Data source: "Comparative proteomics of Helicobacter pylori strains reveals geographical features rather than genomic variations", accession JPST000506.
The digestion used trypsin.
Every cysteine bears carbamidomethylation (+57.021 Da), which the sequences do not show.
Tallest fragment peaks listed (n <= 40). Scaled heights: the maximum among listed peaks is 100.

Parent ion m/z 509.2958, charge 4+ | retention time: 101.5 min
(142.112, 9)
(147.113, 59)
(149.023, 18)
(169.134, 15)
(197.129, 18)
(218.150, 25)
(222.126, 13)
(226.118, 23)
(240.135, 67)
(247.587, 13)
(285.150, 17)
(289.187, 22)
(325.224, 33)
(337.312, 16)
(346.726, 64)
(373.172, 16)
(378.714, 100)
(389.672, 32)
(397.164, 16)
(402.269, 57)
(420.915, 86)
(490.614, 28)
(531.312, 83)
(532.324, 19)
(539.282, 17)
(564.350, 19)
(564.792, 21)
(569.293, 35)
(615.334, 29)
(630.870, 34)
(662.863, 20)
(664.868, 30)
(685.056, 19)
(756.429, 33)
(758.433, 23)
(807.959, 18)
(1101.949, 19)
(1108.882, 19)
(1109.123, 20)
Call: EKKPVKPVKEDPQELAAK
P(correct): 90%
Molecular formula: C91H156N24O28
Intensity explained: 63%
Bonds covered: 8 of 17
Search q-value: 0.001
Neutral mass: 2033.154 Da
Labelled peaks: 147.11 y(1)+, 218.15 y(2)+, 289.19 y(3)+, 402.27 y(4)+, 531.31 y(5)+, 756.43 y(7)+, 378.71 y(7)++, 564.79 y(10)++, 662.86 y(12)++, 240.14 b(2)-H2O+, 564.35 b(5)-H2O+, 346.73 b(6)-H2O++, 630.87 b(11)-H2O++, 169.13 internal PV-CO, 197.13 internal PV, 226.12 internal PQ, 325.22 internal KPV, 373.17 internal KED, 539.28 internal PQELA, 569.29 internal PVKED